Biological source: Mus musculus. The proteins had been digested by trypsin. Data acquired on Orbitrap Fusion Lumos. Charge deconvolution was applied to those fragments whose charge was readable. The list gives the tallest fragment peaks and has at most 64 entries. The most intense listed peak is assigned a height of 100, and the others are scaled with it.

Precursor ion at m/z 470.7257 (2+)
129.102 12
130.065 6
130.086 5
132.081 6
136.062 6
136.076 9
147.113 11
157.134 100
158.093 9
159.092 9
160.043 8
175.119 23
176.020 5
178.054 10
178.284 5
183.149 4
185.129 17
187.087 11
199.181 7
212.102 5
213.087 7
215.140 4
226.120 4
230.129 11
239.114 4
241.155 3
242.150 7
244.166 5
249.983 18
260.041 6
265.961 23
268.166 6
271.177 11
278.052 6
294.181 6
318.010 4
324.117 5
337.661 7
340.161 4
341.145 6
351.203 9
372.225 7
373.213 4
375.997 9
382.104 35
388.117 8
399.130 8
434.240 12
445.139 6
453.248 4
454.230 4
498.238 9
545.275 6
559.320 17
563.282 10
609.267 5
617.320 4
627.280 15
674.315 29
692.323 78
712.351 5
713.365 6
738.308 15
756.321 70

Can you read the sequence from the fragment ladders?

The 2+ precursor at m/z 470.7257 corresponds to a neutral mass of 939.437 Da.

The y ladder begins at 19.018 (water plus a proton) and is read from the C-terminus:
y1 147.113: +128.095 = K
y2 294.181: +147.068 = F
y3 351.203: +57.022 = G
y4 498.238: +147.035 = M(+15.99)
y5 627.280: +129.042 = E
y6 756.321: +129.041 = E
MH+ exceeds the last y ion by 184.12, corresponding to possibly A + L/I

From these steps alone: [184.12 Da]EEM[+15.9949]GFK.

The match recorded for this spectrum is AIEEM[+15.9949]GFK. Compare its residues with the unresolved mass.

- AI: calculated 184.121, observed 184.12
Its calculated mass is 939.437 Da, and the precursor gives 939.437.

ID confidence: 99%
Fragment annotation:
147.11  y_1
294.18  y_2
351.20  y_3
498.24  y_4
627.28  y_5
756.32  y_6
185.13  b_2
129.10  y_1-H2O
130.09  y_1-NH3
434.24  y_4-CH4SO
563.28  y_5-CH4SO
609.27  y_5-H2O
692.32  y_6-CH4SO
738.31  y_6-H2O
157.13  a_2